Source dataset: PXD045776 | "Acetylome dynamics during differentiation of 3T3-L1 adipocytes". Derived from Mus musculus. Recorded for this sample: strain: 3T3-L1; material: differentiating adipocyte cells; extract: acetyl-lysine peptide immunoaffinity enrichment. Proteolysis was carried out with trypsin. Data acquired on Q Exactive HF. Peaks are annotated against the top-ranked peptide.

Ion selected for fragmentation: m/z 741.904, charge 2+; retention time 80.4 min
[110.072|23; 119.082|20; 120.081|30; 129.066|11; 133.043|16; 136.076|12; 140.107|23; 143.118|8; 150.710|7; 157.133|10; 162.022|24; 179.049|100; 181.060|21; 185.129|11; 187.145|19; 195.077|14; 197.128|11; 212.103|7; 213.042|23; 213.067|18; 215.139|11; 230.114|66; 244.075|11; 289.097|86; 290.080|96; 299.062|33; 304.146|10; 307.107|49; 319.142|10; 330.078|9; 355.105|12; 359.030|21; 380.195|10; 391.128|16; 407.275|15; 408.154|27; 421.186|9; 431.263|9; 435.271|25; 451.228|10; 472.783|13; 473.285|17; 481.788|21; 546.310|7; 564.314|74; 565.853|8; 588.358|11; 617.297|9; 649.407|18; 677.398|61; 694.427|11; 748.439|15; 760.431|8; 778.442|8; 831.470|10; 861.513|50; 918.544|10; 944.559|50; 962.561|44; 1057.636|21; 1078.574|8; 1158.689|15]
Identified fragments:
110.072  imm(H)
133.043  imm(C(cam))
157.133  a2
179.049  y1
185.129  b2
187.145  TL-28 internal
197.128  TL-18 internal
212.103  TQ-18 internal
215.139  TL internal
230.114  TQ internal
289.097  y2-18
290.080  y2-17
307.107  y2
380.195  LHE internal
391.128  y3-17
407.275  a4
408.154  y3
431.263  b7^2+
435.271  b4
451.228  ALHE internal
472.783  b8-18^2+
481.788  b8^2+
564.314  b5
649.407  a6
677.398  b6
861.513  b7
944.559  b8-18
962.561  b8
1057.636  b9-18
1158.689  b10-18
Interpretation: LALHELK[Propionyl]TLTQC[Carbamidomethyl]
ID confidence: highly likely
Alternative assignments: none close
Molecular formula: C65H111N17O20S; Intensity explained: 69%; Bonds covered: 9 of 11; Taxon: Mus musculus; Specificity: one end was not made by the enzyme; Residues the ladder does not order: L1-A2, L3-H4